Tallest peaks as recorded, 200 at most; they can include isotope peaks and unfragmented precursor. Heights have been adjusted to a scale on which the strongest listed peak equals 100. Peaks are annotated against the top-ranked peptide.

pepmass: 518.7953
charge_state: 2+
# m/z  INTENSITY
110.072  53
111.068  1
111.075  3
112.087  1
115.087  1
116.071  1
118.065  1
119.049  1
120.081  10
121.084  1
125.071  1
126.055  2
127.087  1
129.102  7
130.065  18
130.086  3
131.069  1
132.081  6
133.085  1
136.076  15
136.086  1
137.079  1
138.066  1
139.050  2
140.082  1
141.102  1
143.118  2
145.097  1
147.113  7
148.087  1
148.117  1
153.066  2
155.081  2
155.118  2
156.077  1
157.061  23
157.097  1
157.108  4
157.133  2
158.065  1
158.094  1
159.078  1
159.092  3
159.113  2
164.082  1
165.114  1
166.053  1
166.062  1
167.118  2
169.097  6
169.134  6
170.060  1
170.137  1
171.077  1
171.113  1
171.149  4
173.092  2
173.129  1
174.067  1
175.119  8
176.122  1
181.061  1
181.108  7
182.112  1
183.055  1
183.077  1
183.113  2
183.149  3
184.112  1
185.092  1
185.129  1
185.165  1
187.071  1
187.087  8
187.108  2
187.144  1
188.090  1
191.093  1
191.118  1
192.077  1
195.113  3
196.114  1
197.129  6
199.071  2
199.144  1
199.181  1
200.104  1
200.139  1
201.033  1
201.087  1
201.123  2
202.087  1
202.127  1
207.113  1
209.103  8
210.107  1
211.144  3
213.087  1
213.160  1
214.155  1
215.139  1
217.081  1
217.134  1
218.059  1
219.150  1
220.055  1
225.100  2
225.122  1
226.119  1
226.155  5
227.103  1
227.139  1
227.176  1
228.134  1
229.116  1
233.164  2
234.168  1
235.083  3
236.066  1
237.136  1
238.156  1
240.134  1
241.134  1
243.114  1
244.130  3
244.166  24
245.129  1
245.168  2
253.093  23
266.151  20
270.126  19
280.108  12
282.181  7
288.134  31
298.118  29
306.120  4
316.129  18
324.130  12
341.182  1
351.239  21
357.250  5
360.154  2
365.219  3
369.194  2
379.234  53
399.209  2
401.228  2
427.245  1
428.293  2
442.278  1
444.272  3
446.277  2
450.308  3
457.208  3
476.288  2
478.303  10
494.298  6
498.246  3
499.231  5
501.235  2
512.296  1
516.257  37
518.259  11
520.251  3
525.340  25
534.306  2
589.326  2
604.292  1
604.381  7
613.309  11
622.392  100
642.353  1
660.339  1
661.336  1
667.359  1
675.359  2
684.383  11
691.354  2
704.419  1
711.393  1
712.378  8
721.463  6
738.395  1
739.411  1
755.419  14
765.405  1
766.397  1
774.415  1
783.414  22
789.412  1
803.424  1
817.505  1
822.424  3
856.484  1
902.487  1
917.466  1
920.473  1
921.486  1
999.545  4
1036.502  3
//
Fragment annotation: 147.11 y1 +K, 244.17 y2 +P, 357.25 y3 +L, 525.34 y5 +PA, 622.39 y6 +P, 721.46 y7 +V, 316.13 b2 +EW, 129.10 y1-H2O, 130.09 y1-NH3, 226.16 y2-H2O, 227.14 y2-NH3, 298.12 b2-H2O, 288.13 a2, 266.15 int. PPA, 282.18 int. PAL, 365.22 int. VPPA, 379.23 int. PPAL, 476.29 int. PPALP, 159.09 imm(W), 148.12 y1 M+1, 245.17 y2 M+1
Suggested sequence: EWVPPALPK
How sure: 99%
Mods: none
Intensity explained: 37%
Bond coverage: 6 of 8
Precursor neutral mass: 1035.576 Da
Order not shown by the fragments: E1-W2, P5-A6

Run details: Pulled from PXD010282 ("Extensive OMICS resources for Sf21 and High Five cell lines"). Species in the dataset: Spodoptera frugiperda and Trichoplusia ni. Sample conditions: strain: Sf21; material: cells; extract: tryptic peptides, high pH reversed-phase prefractionated; method: MaxQuant Andromeda peak list, HCD FTMS. Proteins were digested with trypsin. Fragment peaks have been charge-reduced to 1+ wherever their charge could be determined.